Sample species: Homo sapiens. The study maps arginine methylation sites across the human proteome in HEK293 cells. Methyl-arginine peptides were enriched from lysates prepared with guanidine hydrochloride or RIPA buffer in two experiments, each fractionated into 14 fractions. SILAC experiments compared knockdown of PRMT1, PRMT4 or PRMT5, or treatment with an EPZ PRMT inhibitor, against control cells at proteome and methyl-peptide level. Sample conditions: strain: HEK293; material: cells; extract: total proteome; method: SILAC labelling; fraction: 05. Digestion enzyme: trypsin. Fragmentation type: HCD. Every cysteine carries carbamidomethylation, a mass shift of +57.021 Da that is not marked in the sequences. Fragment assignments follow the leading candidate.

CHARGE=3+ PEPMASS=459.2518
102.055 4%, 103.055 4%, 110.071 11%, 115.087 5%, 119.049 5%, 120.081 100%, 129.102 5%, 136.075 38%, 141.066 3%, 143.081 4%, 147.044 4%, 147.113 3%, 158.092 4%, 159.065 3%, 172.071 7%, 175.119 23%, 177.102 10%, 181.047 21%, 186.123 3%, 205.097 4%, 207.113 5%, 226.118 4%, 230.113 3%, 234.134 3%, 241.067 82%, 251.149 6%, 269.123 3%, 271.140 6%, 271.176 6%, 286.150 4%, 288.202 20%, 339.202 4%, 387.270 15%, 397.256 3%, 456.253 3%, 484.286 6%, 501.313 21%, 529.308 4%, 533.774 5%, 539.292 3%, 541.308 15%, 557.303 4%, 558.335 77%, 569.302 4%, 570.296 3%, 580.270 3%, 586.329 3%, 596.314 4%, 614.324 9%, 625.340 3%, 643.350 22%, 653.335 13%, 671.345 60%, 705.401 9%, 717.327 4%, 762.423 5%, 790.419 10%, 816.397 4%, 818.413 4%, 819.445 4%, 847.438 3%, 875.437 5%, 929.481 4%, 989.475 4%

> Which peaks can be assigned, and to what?
175.12 -> y1 +R | 288.20 -> y2 +I | 387.27 -> y3 +V | 501.31 -> y4 +N | 558.34 -> y5 +G | 705.40 -> y6 +F | 762.42 -> y7 +G | 819.45 -> y8 +G | 286.15 -> b2 +ER | 456.25 -> b4 +LG | 557.30 -> b5 +T | 614.32 -> b6 +G | 671.35 -> b7 +G | 818.41 -> b8 +F | 875.44 -> b9 +G | 989.48 -> b10 +N | 158.09 -> y1-17 | 271.18 -> y2-17 | 484.29 -> y4-17 | 541.31 -> y5-17 | 269.12 -> b2-17 | 539.29 -> b5-18 | 596.31 -> b6-18 | 653.34 -> b7-18 | 102.06 -> a1 | 529.31 -> a5 | 586.33 -> a6 | 643.35 -> a7 | 790.42 -> a8 | 847.44 -> a9 | 172.07 -> internal GN | 177.10 -> internal GF-28 | 205.10 -> internal GF | 271.14 -> internal GNV | 120.08 -> imm F

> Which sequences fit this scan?
ERLGTGGFGNVIR
Confidence: confident

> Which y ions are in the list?
y1, y2, y3, y4, y5, y6, y7 and y8.

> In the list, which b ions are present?
b2, b4, b5, b6, b7, b8, b9 and b10.

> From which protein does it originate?
Inhibitor of nuclear factor kappa-B kinase subunit beta (IKBKB, O14920), residues 19 to 31.

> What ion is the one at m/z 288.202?
m/z 288.202 is due to y2, that is, the last 2 residues (IR), charge 1+.